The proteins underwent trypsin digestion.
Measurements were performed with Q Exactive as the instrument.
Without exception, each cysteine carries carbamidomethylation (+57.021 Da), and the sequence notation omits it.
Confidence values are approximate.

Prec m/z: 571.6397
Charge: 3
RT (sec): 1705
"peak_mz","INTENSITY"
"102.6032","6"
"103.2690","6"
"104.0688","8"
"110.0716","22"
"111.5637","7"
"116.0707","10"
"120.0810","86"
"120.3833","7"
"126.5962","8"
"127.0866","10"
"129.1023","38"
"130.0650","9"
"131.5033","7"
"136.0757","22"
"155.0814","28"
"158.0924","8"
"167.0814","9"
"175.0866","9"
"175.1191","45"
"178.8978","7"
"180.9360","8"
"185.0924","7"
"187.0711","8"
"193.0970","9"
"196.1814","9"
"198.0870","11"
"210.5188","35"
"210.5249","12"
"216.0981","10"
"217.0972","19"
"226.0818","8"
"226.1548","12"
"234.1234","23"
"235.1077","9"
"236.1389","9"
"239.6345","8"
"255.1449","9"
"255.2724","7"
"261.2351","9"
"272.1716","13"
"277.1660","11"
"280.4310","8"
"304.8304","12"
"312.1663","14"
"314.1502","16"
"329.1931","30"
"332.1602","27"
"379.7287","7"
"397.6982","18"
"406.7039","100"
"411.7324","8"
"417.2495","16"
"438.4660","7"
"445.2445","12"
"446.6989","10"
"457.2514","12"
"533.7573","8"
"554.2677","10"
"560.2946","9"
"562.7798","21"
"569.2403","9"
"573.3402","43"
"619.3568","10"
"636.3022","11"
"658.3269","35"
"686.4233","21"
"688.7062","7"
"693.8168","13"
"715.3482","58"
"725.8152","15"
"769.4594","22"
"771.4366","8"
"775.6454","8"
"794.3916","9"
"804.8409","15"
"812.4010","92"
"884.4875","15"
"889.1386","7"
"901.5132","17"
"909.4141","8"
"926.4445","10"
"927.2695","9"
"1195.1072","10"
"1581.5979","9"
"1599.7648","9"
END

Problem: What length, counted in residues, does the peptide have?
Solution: It has 16 residues.

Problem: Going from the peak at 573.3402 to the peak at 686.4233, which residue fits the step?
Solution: The interval measures 113.0831 and matches leucine or isoleucine (L/I), residue mass 113.0841.

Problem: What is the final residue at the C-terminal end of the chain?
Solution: That is arginine (R).

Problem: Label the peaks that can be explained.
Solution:
y1	175.1191
y2	272.1716
y3	329.1931
y4	457.2514
y6	658.3269
y7	715.3482
y8	812.4010
y8++	406.7039
y9	926.4445
b2	226.1548
b5	573.3402
b6	686.4233
b8	901.5132
y1-NH3	158.0924
y2-NH3	255.1449
y3-NH3	312.1663
y5-NH3	554.2677
y8-H2O	794.3916
y8-H2O++	397.6982
y9-NH3	909.4141
b7-H2O	769.4594
b8-NH3	884.4875
internal PG-CO	127.0866
internal PG	155.0814
internal PS-H2O	167.0814
internal PS	185.0924
internal TN-H2O	198.0870
internal TN	216.0981
internal SF-H2O	217.0972
internal SF	235.1077
internal PSF-H2O	314.1502
internal PSF	332.1602
internal PSFL	445.2445
immonium F	120.0810

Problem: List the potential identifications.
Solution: KPSFLITNPGSNQGPR (confidence 99%)

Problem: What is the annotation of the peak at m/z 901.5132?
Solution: For m/z 901.5132, the assignment is b8: the first 8 residues (KPSFLITN), charge 1+.